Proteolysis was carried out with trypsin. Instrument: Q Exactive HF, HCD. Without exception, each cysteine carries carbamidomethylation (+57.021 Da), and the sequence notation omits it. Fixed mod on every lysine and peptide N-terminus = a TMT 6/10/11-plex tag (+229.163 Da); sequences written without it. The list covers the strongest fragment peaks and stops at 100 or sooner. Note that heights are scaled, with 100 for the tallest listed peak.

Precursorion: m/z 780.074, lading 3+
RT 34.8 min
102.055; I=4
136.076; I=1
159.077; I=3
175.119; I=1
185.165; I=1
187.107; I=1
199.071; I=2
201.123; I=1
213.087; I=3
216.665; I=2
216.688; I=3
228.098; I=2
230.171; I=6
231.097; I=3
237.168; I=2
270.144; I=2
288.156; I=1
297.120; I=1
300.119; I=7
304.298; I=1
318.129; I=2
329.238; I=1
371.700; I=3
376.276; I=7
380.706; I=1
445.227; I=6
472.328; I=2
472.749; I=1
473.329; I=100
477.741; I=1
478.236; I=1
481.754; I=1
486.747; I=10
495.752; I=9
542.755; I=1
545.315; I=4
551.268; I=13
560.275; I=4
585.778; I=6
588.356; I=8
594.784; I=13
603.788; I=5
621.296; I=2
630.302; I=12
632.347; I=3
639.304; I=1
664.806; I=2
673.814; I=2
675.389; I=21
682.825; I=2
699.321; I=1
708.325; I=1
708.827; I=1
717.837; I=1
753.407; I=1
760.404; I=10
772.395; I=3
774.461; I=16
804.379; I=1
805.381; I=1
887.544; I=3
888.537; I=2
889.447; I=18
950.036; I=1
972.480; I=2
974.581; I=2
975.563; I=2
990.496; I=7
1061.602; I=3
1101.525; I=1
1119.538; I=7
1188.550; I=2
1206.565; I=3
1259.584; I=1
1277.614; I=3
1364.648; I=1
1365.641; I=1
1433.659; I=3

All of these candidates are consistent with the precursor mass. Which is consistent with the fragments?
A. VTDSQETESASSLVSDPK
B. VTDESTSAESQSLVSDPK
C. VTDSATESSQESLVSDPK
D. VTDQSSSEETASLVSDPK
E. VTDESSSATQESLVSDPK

A
Totals of matched b and y ions: 19 for A, 11 for B, 12 for C, 12 for D and 11 for E.

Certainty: almost certain
Matched peaks: {"102.055": "imm E", "159.077": "internal-SA", "187.107": "internal-VS", "201.123": "internal-SL", "213.087": "internal-DP", "230.171": "tag ion", "231.097": "internal-ET", "237.168": "y2^2", "270.144": "internal-SSL-H2O", "288.156": "internal-SSL", "300.119": "internal-SDP", "318.129": "internal-TES", "329.238": "b1", "376.276": "y1", "473.329": "y2", "545.315": "b3", "588.356": "y3", "632.347": "b4", "675.389": "y4", "760.404": "b5", "774.461": "y5", "887.544": "y6", "889.447": "b6", "972.480": "b7-H2O", "974.581": "y7", "990.496": "b7", "1061.602": "y8", "1101.525": "b8-H2O", "1119.538": "b8", "1188.550": "b9-H2O", "1206.565": "b9", "1277.614": "b10", "1364.648": "b11", "1365.641": "b11+i", "1433.659": "b12-H2O"}